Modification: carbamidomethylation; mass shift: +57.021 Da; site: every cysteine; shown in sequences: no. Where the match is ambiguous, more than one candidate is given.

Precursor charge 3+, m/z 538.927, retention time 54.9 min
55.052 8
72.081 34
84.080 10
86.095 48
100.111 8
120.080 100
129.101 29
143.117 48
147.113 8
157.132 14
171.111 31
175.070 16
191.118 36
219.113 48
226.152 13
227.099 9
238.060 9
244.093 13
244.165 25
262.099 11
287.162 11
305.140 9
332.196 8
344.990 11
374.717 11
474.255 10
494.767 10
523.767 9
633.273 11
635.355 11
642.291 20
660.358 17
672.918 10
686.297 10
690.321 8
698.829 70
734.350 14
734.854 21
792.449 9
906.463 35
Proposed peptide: FAIGVDSDQSVTEPK, carrying a sodium ion in place of a proton (+21.982 Da) at an undetermined site
How sure: high, 90%
Protein's organism: Haloferax mediterranei; Observed mass: 1613.759 Da
Ions assigned:
72.08 immonium V
84.08 immonium K-NH3
86.10 immonium L/I
120.08 immonium F
129.10 y1-H2O
143.12 int(IG-CO)
147.11 y1
171.11 int(IG)
191.12 a2
219.11 b2
244.17 y2
287.16 y5 2+
332.20 b3
474.26 y4
642.29 y12 2+
660.36 y6
690.32 y13-NH3 2+
698.83 y13 2+
734.35 y14 2+
734.85 y14 2+ 13C

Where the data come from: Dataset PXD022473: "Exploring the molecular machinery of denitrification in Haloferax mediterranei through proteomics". The sample was sourced from Haloferax mediterranei ATCC 33500. Sample details: strain: R-4 (ATCC 33500); material: membrane fraction (detergent micelles); genotype: wild type; treatment: anaerobic with 50 mM nitrate (denitrifying); time: 6 days anaerobic incubation; medium: 20% salt water with 0.5% yeast extract; extract: Triton X-100 solubilised membrane proteins; method: reversed-phase peptide LC, positive ESI QTOF, Auto MS/MS. Proteins were proteolysed with trypsin. Frag. method: CID.